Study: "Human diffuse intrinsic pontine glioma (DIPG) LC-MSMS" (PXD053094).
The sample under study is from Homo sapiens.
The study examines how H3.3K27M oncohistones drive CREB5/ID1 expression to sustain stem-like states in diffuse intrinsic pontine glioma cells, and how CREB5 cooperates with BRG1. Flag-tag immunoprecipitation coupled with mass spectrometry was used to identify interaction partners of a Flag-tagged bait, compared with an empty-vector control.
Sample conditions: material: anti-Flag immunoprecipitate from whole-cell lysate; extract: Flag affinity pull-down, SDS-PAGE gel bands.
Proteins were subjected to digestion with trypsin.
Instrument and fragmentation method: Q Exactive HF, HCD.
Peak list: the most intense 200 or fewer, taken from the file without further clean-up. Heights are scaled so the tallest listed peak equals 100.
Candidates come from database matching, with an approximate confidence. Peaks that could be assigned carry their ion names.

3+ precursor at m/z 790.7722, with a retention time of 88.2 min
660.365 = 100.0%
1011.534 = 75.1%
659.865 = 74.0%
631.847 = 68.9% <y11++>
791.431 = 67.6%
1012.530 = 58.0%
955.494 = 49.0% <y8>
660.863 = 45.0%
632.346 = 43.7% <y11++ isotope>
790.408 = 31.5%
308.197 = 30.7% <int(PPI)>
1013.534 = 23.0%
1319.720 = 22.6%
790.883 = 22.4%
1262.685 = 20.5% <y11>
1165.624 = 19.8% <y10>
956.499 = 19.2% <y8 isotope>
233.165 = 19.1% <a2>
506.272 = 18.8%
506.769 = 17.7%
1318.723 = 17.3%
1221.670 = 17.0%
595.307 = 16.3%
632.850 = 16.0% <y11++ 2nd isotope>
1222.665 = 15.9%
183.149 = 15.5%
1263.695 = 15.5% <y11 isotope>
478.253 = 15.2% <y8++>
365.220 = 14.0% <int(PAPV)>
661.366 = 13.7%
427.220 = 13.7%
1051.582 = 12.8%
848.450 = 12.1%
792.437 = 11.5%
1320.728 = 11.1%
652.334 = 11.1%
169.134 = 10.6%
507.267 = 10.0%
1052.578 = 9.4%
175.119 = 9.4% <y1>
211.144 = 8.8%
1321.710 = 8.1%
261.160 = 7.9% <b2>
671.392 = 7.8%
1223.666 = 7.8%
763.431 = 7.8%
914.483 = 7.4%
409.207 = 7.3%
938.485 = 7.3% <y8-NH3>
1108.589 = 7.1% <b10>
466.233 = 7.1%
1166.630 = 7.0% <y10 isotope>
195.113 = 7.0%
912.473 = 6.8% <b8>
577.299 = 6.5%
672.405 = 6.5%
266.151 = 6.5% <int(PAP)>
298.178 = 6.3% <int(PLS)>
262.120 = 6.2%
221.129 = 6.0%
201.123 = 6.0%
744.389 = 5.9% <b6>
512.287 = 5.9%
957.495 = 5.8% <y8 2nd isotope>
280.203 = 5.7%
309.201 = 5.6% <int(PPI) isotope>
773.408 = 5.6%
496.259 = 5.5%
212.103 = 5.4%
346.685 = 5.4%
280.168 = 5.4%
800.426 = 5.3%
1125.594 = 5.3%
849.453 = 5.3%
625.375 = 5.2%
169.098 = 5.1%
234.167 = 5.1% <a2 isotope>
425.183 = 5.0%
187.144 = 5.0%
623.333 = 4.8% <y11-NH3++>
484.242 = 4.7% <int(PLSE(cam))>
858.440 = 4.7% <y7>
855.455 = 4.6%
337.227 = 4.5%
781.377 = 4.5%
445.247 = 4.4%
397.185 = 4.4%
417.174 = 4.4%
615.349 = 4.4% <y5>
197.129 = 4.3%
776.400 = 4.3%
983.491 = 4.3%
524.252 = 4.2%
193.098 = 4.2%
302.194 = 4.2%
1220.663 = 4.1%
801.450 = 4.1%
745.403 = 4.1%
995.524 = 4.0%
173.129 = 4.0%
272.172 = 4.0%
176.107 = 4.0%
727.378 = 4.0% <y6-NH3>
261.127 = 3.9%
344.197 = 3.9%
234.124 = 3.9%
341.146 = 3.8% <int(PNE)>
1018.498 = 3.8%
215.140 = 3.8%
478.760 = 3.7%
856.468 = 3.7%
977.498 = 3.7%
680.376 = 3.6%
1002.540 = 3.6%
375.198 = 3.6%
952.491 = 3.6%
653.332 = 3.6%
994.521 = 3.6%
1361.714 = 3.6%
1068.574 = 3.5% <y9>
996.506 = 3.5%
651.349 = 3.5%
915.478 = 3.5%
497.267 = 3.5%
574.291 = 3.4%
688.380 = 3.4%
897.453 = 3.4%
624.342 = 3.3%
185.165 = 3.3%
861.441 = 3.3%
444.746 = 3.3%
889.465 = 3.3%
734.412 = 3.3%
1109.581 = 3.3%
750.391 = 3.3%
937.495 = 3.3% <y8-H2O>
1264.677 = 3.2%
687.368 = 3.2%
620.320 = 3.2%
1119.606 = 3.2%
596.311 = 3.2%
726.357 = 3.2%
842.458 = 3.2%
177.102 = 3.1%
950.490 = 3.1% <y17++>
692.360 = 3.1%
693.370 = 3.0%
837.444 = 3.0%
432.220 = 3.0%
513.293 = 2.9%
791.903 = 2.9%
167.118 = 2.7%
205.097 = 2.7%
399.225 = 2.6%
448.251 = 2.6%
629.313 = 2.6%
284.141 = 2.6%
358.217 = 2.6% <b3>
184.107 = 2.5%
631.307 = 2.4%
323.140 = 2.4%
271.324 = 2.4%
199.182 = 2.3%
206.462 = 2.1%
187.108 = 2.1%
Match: FIPLSE(cam)PAPVPPIPNEQQLAR
Probability: 55%
Close rivals: (cam)-FIPLSEPAPVPPIPNEQQLAR (confidence 10%)